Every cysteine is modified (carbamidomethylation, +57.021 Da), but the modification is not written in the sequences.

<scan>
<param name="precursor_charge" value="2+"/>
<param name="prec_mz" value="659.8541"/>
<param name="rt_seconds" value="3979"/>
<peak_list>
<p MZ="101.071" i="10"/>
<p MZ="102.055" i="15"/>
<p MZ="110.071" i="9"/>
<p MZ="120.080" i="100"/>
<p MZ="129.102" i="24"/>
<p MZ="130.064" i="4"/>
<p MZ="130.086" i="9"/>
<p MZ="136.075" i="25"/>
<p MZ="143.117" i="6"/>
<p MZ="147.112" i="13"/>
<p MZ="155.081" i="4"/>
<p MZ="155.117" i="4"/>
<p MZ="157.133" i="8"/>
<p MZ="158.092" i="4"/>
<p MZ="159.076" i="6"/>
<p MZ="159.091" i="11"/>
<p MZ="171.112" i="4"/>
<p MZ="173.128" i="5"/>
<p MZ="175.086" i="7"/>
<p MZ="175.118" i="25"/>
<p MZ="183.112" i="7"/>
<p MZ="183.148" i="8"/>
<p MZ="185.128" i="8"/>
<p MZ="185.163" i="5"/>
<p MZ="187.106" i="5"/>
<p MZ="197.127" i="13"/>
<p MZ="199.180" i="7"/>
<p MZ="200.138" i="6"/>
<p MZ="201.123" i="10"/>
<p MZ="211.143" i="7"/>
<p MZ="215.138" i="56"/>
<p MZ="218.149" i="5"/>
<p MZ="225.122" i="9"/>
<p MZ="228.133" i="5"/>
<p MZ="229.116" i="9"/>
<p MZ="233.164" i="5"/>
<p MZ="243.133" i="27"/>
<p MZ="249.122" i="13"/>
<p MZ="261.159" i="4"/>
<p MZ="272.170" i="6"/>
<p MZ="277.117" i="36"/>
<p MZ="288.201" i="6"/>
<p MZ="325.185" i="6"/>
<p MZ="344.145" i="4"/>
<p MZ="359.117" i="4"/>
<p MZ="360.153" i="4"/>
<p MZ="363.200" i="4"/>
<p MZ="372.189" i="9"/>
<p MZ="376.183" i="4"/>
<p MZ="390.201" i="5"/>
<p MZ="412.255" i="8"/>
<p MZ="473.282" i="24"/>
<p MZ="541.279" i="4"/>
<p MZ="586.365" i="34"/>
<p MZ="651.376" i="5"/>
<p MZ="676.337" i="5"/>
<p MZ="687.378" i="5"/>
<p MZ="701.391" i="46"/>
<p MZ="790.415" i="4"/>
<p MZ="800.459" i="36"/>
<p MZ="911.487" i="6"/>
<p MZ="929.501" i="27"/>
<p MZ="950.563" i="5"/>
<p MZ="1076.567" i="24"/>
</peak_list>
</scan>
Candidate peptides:
1. ELFEVDLGQLR [very strong, 99%]
Chemical formula: C59H95N15O19 | Theoretical neutral mass: 1317.6929 Da | Precursor mass error: +0.6 ppm | Cleavages seen: 8 of 10 | Precursor neutral mass: 1317.694 Da
Fragment assignments: {"120.08": "Imm-F", "215.14": "a2", "701.39": "y6", "277.12": "int FE", "800.46": "y7", "586.37": "y5", "243.13": "b2", "929.50": "y8", "175.12": "y1", "1076.57": "y9", "473.28": "y4", "102.06": "a1", "249.12": "int FE-CO", "201.12": "int EV-CO", "101.07": "Imm-Q", "372.19": "b3-H2O", "229.12": "int EV", "225.12": "b2-H2O", "412.26": "int LGQL", "143.12": "int LG-CO", "911.49": "y8-H2O", "288.20": "y2", "233.16": "int LF-CO", "390.20": "b3", "158.09": "y1-NH3", "376.18": "int FEV", "261.16": "int LF", "344.15": "int EVD", "171.11": "int LG"}

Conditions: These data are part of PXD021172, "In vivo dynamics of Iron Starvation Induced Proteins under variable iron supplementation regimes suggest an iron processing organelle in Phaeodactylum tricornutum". Sampled organism(s): Phaeodactylum tricornutum. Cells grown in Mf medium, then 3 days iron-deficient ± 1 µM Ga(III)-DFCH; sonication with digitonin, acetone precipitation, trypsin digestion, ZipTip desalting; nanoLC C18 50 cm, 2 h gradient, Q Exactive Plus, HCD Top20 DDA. Conditions of this sample: material: cells. Enzyme: trypsin. The peptides were measured on Q Exactive Plus.